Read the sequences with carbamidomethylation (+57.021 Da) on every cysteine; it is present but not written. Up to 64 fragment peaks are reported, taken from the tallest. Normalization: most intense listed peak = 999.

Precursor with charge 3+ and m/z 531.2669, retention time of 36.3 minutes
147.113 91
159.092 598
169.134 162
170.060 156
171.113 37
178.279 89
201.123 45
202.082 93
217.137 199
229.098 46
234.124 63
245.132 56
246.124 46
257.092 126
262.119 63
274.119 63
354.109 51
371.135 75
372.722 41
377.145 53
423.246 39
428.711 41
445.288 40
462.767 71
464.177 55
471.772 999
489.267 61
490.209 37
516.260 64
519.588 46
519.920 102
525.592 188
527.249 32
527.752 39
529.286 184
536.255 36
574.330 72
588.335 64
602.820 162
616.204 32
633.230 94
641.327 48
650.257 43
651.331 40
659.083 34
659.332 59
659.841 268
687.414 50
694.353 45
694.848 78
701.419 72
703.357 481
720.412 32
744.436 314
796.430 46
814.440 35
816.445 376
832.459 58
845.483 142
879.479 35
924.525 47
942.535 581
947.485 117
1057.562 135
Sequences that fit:
1. WSNFDPTGLERAAK - 0.99
Calculated mass: 1590.7791 Da | Error: -0.1 ppm | Bond coverage: 11 of 13 | Precursor neutral mass: 1590.779 Da | Order not fixed by the main ion series: R11-A13
Fragment ions: {"147.113": "y1", "159.092": "W immonium", "171.113": "GL internal", "201.123": "y2-NH3", "202.082": "SN internal", "234.124": "NF-CO internal", "246.124": "a2", "262.119": "NF internal", "274.119": "b2", "371.135": "b3-NH3", "372.722": "y7++", "377.145": "NFD internal", "423.246": "y8++", "445.288": "y4", "462.767": "y9-H2O++", "464.177": "SNFD internal", "471.772": "y9++", "525.592": "precursor-NH3+++", "529.286": "y10++", "574.330": "y5", "602.820": "y11++", "633.230": "b5-NH3", "650.257": "b5", "651.331": "y12-NH3++", "659.841": "y12++", "687.414": "y6", "694.353": "y13-H2O++", "694.848": "y13-NH3++", "703.357": "y13++", "744.436": "y7", "845.483": "y8", "924.525": "y9-H2O", "942.535": "y9", "1057.562": "y10"}

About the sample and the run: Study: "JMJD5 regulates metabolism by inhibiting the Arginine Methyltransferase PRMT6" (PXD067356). The study covers Homo sapiens and Mus musculus. Recorded for this sample: genotype: JMJD5 wild type. The enzyme used for digestion was trypsin. The spectra come from Orbitrap Fusion Lumos, and fragmentation was by HCD.